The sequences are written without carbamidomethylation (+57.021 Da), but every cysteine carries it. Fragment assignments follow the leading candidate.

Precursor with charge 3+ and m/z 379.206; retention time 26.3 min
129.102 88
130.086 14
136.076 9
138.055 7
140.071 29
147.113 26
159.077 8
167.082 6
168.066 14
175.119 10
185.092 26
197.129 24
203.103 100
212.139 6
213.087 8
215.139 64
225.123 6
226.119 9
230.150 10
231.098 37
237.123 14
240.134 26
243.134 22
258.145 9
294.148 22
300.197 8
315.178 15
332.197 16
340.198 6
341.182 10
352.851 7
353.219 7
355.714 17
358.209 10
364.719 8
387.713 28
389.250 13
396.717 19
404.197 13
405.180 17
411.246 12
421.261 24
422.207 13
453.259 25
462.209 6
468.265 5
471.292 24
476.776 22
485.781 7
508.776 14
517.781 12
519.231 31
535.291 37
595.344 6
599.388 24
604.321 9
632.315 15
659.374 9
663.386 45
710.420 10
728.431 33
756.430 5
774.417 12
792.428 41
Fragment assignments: 129.102 y1-H2O; 130.086 y1-NH3; 147.113 y1; 203.103 a2; 213.087 b2-H2O; 230.150 y2-CH4SO; 231.098 b2; 294.148 y2; 300.197 y5-CH4SO(2+); 332.197 y5(2+); 358.209 y3-CH4SO; 364.719 y6-CH4SO(2+); 387.713 y6-H2O(2+); 396.717 y6(2+); 404.197 y3-H2O; 405.180 y3-NH3; 421.261 y7-CH4SO(2+); 422.207 y3; 453.259 y7(2+); 471.292 y4-CH4SO; 485.781 y8-CH4SO(2+); 508.776 y8-H2O(2+); 517.781 y8(2+); 535.291 y4; 599.388 y5-CH4SO; 663.386 y5; 728.431 y6-CH4SO; 774.417 y6-H2O; 792.428 y6
Proposed peptide: TEIEKLQM[+15.9949]K [99%]
Chemical formula: C48H86N12O17S; Explained intensity: 60%; From protein: Proteasome subunit alpha type-3 (PSMA3, P25788); Taxon: Homo sapiens; Observed mass: 1134.596 Da; Order not fixed by the main ion series: none

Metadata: The biological source of the sample is Homo sapiens. Conditions of this sample: clinical group: histologically normal; time: fetal; material: gut; extract: basic reversed-phase peptide fractionation; method: basic reversed-phase fractionation, LTQ Orbitrap Elite; fraction: 14. Enzyme used for proteolysis: trypsin. The fragments were produced by HCD.